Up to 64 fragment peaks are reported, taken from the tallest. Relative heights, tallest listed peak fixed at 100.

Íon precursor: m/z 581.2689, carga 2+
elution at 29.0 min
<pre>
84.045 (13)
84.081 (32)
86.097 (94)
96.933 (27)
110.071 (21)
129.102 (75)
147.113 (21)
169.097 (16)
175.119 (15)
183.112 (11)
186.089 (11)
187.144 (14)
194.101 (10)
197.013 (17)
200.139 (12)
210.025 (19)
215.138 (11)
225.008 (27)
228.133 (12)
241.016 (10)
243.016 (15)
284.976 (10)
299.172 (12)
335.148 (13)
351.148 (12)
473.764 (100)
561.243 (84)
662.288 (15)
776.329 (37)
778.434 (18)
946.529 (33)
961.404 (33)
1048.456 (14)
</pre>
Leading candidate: LSGQNTPEC[Carbamidomethyl]R, confident, 99%
Elemental formula: C45H76N16O18S
Monoisotopic mass: 1160.5244 Da
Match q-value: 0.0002
Neutral mass: 1160.523 Da
Peak labels: y(1)+ at 175.12, y(2)+ at 335.15, y(4)+ at 561.24, y(5)+ at 662.29, y(6)+ at 776.33, y(8)+ at 961.40, y(9)+ at 1048.46, b(2)-H2O+ at 183.11, Imm-E-H2O at 84.05, Imm-L/I at 86.10

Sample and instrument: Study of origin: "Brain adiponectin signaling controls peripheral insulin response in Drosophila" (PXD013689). Sample source (organism): Drosophila melanogaster. Proteolysis: trypsin. Acquisition instrument: Q Exactive.